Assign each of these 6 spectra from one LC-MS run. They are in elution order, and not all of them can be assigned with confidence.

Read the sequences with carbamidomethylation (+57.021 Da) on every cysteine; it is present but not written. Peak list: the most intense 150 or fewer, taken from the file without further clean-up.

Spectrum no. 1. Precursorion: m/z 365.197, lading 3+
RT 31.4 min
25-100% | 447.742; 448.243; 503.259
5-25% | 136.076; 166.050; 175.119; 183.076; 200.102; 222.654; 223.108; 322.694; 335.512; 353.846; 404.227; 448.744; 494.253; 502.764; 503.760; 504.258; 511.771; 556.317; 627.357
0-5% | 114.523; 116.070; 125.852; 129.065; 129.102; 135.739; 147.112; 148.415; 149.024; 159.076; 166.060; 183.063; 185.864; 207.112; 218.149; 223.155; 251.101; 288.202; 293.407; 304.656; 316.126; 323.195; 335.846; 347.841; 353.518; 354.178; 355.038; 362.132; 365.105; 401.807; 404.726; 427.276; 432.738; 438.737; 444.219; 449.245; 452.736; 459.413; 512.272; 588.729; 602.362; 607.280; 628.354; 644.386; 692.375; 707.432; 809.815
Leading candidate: AQSYAERLR (high)
Fragment ions: 447.742 (y7++), 503.259 (y8-NH3++), 448.243 (y7++ isotope), 503.760 (y8-NH3++ isotope), 223.108 (int SY-CO), 511.771 (y8++), 627.357 (y5-NH3), 404.227 (y6++), 183.076 (b2-NH3), 136.076 (imm(Y)), 322.694 (y5++), 448.744 (y7++ 2nd isotope), 175.119 (y1), 200.102 (b2), 556.317 (y4-NH3), 502.764 (y8-H2O++), 222.654 (y3++), 504.258 (y8-NH3++ 2nd isotope), 512.272 (y8++ isotope), 251.101 (int SY), 644.386 (y5), 288.202 (y2), 323.195 (y5++ isotope), 427.276 (y3-NH3), 223.155 (y3++ isotope), 404.726 (y6++ isotope), 438.737 (y7-H2O++), 449.245 (y7++ 3rd isotope)

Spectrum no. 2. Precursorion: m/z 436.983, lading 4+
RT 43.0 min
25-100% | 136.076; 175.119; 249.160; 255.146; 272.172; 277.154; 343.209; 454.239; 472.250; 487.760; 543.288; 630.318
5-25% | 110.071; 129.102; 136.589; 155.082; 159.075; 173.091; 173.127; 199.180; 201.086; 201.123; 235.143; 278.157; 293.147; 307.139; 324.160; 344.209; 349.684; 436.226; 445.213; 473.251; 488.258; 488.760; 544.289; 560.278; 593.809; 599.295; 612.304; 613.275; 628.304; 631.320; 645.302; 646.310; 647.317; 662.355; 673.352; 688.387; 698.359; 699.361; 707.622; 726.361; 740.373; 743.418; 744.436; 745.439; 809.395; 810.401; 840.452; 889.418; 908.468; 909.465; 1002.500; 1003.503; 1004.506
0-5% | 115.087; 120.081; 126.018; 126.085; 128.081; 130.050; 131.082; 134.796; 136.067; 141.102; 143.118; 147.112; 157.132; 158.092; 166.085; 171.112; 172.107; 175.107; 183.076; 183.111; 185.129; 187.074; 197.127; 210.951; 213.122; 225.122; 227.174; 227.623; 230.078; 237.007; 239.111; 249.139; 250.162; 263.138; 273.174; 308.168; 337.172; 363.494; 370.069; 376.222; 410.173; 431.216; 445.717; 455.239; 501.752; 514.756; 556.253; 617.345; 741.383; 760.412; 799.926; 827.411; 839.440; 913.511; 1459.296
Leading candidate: IYVM(+15.99)ATHGILSAEAPR (high)
Fragment ions: 343.209 (y3), 472.250 (y4), 272.172 (y2), 249.160 (a2), 136.076 (imm(Y)), 175.119 (y1), 277.154 (b2), 630.318 (y6), 543.288 (y5), 255.146 (y2-NH3), 454.239 (y4-H2O), 889.418 (b8), 199.180 (int IL-CO), 173.127 (int LS-CO), 473.251 (y4 isotope), 1002.500 (b9), 631.320 (y6 isotope), 344.209 (y3 isotope), 445.213 (b8++), 201.123 (int LS), 155.082 (int AT-H2O), 201.086 (int AE), 136.589 (y2++), 1003.503 (b9 isotope), 110.071 (imm(H)), 544.289 (y5 isotope), 278.157 (b2 isotope), 726.361 (y14-NH3++), 173.091 (int AT), 612.304 (y6-H2O), 1004.506 (b9 2nd isotope), 159.075 (int SA), 131.082 (int SA-CO), 183.111 (int LS-H2O), 501.752 (b9++), 455.239 (y4-H2O isotope), 445.717 (b8++ isotope), 913.511 (y9), 172.107 (y3++), 239.111 (int TH), 158.092 (y1-NH3), 376.222 (b3), 227.174 (int IL), 250.162 (a2 isotope), 273.174 (y2 isotope), 263.138 (y5-H2O++), 143.118 (int GI-CO), 410.173 (int YVM(+15.99)), 227.623 (y4-H2O++), 308.168 (int HGI), 171.112 (int GI), 183.076 (int AE-H2O)

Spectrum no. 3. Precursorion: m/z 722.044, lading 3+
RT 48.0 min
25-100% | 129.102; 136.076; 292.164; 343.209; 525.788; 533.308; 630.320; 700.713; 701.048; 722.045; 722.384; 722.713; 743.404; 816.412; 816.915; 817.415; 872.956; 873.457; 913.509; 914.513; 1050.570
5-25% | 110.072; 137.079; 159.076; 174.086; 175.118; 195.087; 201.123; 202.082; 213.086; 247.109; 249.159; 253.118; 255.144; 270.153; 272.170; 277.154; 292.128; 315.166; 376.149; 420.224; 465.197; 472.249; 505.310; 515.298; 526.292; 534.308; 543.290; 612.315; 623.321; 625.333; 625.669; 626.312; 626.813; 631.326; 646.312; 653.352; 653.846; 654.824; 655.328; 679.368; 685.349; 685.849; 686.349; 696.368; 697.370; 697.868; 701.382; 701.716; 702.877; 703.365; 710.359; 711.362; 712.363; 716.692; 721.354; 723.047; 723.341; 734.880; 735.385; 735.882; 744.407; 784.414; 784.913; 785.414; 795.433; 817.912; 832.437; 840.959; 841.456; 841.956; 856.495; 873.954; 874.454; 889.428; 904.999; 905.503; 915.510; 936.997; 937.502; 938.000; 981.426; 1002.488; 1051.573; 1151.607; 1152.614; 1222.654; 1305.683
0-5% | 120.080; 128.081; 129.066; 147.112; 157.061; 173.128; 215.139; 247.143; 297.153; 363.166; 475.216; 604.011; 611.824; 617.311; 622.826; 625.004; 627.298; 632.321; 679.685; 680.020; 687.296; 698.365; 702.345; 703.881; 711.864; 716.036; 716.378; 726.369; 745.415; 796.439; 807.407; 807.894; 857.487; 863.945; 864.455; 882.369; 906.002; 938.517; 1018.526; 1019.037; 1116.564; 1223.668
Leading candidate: GAYKIYVM(+15.99)ATHGILSAEAPR (high)
Fragment ions: 722.384 (p+++ isotope), 722.713 (p+++ 2nd isotope), 913.509 (y9), 722.045 (p+++), 136.076 (imm(Y)), 743.404 (y7), 872.956 (y16++), 816.412 (y15++), 630.320 (y6), 816.915 (y15++ isotope), 873.457 (y16++ isotope), 914.513 (y9 isotope), 533.308 (b5), 292.164 (int YK), 1050.570 (y10), 701.048 (p-CH4SO+++ isotope), 525.788 (y10++), 343.209 (y3), 700.713 (p-CH4SO+++), 817.415 (y15++ 2nd isotope), 784.414 (y15-CH4SO++), 723.047 (p+++ 3rd isotope), 873.954 (y16++ 2nd isotope), 701.382 (p-CH4SO+++ 2nd isotope), 784.913 (y15-CH4SO++ isotope), 840.959 (y16-CH4SO++), 110.072 (imm(H)), 631.326 (y6 isotope), 744.407 (y7 isotope), 841.456 (y16-CH4SO++ isotope), 735.385 (y14++ isotope), 1051.573 (y10 isotope), 936.997 (y17++), 685.349 (y13++), 856.495 (y8), 543.290 (y5), 654.824 (b12++), 526.292 (y10++ isotope), 841.956 (y16-CH4SO++ 2nd isotope), 1151.607 (y11), 255.144 (y2-NH3), 734.880 (y14++), 534.308 (b5 isotope), 420.224 (b4), 472.249 (y4), 711.362 (b13++), 292.128 (b3), 701.716 (p-CH4SO+++ 3rd isotope), 937.502 (y17++ isotope), 515.298 (b5-H2O), 685.849 (y13++ isotope), 655.328 (b12++ isotope), 272.170 (y2), 653.352 (y13-CH4SO++), 249.159 (int IY-CO), 795.433 (b7), 175.118 (y1), 915.510 (y9 2nd isotope), 201.123 (int LS), 905.503 (y17-CH4SO++ isotope), 785.414 (y15-CH4SO++ 2nd isotope), 1222.654 (y12), 874.454 (y16++ 3rd isotope), 612.315 (y6-H2O), 277.154 (int IY), 817.912 (y15++ 3rd isotope), 686.349 (y13++ 2nd isotope), 904.999 (y17-CH4SO++), 195.087 (int HG), 1152.614 (y11 isotope), 735.882 (y14++ 2nd isotope), 626.312 (b11++), 696.368 (b6), 505.310 (a5), 159.076 (int SA), 938.000 (y17++ 2nd isotope), 137.079 (imm(Y) isotope), 247.109 (int VM(+15.99)), 626.813 (b11++ isotope), 1305.683 (y13-CH4SO), 646.312 (b12-NH3++), 611.824 (y12++), 1223.668 (y12 isotope), 863.945 (y16-H2O++), 625.004 (y17+++), 726.369 (y7-NH3), 745.415 (y7 2nd isotope), 173.128 (int LS-CO), 129.066 (b2), 906.002 (y17-CH4SO++ 2nd isotope), 711.864 (b13++ isotope), 1018.526 (y18++), 617.311 (b11-H2O++), 807.407 (y15-H2O++), 796.439 (b7 isotope), 864.455 (y16-H2O++ isotope), 807.894 (y15-NH3++), 716.036 (p-H2O+++)

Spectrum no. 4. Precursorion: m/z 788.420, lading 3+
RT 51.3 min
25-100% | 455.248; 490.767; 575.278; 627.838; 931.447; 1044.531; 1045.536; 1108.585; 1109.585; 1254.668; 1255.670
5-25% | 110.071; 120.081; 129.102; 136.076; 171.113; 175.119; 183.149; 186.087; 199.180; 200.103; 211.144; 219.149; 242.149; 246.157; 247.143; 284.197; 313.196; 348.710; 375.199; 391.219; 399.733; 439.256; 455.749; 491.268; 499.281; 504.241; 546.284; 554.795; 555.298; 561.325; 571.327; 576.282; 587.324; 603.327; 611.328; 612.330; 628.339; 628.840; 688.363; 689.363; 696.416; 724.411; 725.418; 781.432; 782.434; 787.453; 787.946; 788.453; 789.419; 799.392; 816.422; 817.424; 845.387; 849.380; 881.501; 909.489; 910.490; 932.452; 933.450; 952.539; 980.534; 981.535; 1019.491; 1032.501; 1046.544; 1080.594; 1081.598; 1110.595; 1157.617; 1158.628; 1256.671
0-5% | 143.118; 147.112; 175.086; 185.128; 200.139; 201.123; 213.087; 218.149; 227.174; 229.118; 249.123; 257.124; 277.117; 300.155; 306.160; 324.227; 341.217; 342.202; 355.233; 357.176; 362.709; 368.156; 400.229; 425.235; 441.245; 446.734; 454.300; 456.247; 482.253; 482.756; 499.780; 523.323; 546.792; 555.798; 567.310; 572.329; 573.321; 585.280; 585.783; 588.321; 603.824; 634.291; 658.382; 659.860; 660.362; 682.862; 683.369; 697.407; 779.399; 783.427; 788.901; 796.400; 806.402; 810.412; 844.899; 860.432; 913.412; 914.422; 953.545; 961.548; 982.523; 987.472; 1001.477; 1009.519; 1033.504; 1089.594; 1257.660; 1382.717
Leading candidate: VGRPSNIGQAQPIIDQLAEEAR with an M+1 precursor (fairly high)
Fragment ions: 1254.668 (y11), 1255.670 (y11 isotope), 1108.585 (b11), 1044.531 (y9), 931.447 (y8), 1109.585 (b11 isotope), 627.838 (y11++), 455.248 (b9++), 490.767 (b10++), 1045.536 (y9 isotope), 575.278 (y5), 980.534 (b10), 724.411 (b7), 909.489 (b9), 1256.671 (y11 2nd isotope), 816.422 (y7), 183.149 (int PI-CO), 932.452 (y8 isotope), 781.432 (b8), 628.339 (y11++ isotope), 554.795 (b11++), 1080.594 (a11), 611.328 (b6), 211.144 (int PI), 688.363 (y6), 981.535 (b10 isotope), 455.749 (b9++ isotope), 491.268 (b10++ isotope), 910.490 (b9 isotope), 504.241 (y4), 817.424 (y7 isotope), 246.157 (y2), 186.087 (int GQ), 200.103 (int QA), 1157.617 (y10), 696.416 (a7), 313.196 (b3), 1081.598 (a11 isotope), 175.119 (y1), 1110.595 (b11 2nd isotope), 171.113 (int IG), 628.840 (y11++ 2nd isotope), 782.434 (b8 isotope), 439.256 (int PIID), 555.298 (b11++ isotope), 603.327 (b12++), 799.392 (y7-NH3), 1046.544 (y9 2nd isotope), 242.149 (int QL), 129.102 (a2), 576.282 (y5 isotope), 881.501 (a9), 725.418 (b7 isotope), 375.199 (y3), 199.180 (int II-CO), 391.219 (b8++), 689.363 (y6 isotope), 546.284 (b11-NH3++), 1158.628 (y10 isotope), 933.450 (y8 2nd isotope), 612.330 (b6 isotope), 143.118 (int IG-CO), 362.709 (b7++), 257.124 (int GQA), 324.227 (int PII), 482.253 (b10-NH3++), 682.862 (y12-H2O++), 201.123 (int ID-CO), 683.369 (y12-H2O++ isotope), 446.734 (b9-NH3++), 227.174 (int II), 567.310 (int PIIDQ), 342.202 (int IID), 357.176 (int IDQ), 1382.717 (y12), 660.362 (b13++ isotope), 914.422 (y8-NH3), 555.798 (b11++ 2nd isotope), 659.860 (b13++), 229.118 (int ID), 456.247 (b9++ 2nd isotope), 185.128 (int LA), 482.756 (b10-NH3++ isotope), 603.824 (b12++ isotope)

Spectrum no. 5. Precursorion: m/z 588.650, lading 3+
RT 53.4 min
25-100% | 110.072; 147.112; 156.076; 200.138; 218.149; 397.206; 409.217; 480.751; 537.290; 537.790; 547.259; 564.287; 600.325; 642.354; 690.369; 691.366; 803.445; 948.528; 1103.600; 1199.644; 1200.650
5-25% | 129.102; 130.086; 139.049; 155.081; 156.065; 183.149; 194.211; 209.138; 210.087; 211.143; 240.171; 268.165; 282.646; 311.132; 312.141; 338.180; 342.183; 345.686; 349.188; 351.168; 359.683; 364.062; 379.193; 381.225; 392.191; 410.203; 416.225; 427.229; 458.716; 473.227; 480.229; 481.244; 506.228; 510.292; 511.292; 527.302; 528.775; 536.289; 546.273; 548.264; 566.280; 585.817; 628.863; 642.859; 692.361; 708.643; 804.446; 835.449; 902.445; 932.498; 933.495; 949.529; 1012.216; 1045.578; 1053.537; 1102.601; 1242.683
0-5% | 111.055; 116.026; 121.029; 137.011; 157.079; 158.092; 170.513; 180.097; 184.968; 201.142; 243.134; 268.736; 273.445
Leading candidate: (+42.01)-NATVHPGLELPLMMAK (fairly high)
Fragment ions: 690.369 (y6), 110.072 (imm(H)), 547.259 (b5-H2O), 691.366 (y6 isotope), 200.138 (y2-H2O), 409.217 (int ATVH), 1199.644 (y11), 397.206 (int PGLE), 1200.650 (y11 isotope), 803.445 (y7), 218.149 (y2), 147.112 (y1), 600.325 (y11++), 129.102 (y1-H2O), 342.183 (int PLM), 481.244 (b9++), 349.188 (y3), 548.264 (b5-H2O isotope), 932.498 (y8), 480.229 (y4), 804.446 (y7 isotope), 1045.578 (y9), 1102.601 (y10), 410.203 (b4-H2O), 933.495 (y8 isotope), 345.686 (y6++), 130.086 (y1-NH3), 510.292 (int PGLEL), 268.165 (int PGL), 528.775 (b10-H2O++), 338.180 (int TVH), 311.132 (b3-H2O), 351.168 (b7-H2O++), 210.087 (b2-H2O), 511.292 (int PGLEL isotope), 201.142 (y2-H2O isotope)

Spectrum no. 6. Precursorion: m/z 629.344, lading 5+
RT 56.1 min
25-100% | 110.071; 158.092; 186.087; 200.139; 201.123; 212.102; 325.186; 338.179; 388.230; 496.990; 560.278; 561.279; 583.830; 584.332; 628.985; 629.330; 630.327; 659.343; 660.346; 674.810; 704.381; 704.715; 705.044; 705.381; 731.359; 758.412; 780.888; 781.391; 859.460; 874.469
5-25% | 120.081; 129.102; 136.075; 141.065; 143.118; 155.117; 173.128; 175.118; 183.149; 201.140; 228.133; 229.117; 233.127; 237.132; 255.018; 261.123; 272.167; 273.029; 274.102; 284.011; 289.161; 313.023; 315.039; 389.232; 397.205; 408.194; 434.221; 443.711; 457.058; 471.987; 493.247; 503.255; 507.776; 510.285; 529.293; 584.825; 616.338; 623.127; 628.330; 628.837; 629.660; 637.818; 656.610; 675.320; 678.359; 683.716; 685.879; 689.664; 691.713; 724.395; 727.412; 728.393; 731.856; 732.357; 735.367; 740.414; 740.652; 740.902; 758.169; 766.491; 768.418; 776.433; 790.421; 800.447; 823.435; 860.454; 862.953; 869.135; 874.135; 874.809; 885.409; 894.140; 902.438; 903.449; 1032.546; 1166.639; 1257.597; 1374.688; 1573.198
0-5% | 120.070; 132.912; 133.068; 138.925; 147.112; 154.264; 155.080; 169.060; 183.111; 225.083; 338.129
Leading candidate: NATVHPGLELPLM(+15.99)MAKEKPPITVVGDVGGR (low) / NATVHPGLELPLMM(+15.99)AKEKPPITVVGDVGGR (low)
The peaks do not settle the modification site.
Fragment ions under the best match: 560.278 (y6), 704.381 (y20+++), 659.343 (y7), 158.092 (a2), 388.230 (y4), 758.412 (y8), 859.460 (y9), 583.830 (y12++), 200.139 (int AK), 705.381 (y20+++ 3rd isotope), 584.332 (y12++ isotope), 874.469 (y25+++ isotope), 338.179 (int TVH), 705.044 (y20+++ 2nd isotope), 704.715 (y20+++ isotope), 561.279 (y6 isotope), 186.087 (b2), 201.123 (int TV), 110.071 (imm(H)), 660.346 (y7 isotope), 874.809 (y25+++ 2nd isotope), 289.161 (y3), 874.135 (y25+++), 740.414 (y8-H2O), 776.433 (y15++), 1032.546 (b10), 1166.639 (y12), 902.438 (b9-NH3), 175.118 (y1), 503.255 (y5), 397.205 (int PGLE), 173.128 (int TV-CO), 790.421 (b8), 237.132 (int VH), 903.449 (b9-NH3 isotope), 389.232 (y4 isotope), 507.776 (b10-H2O++), 201.140 (int AK isotope), 183.111 (int TV-H2O), 169.060 (b2-NH3), 155.080 (int PG)

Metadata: Sample species: Homo sapiens. The peptides come from proteins digested with trypsin. The spectra were recorded with HCD fragmentation.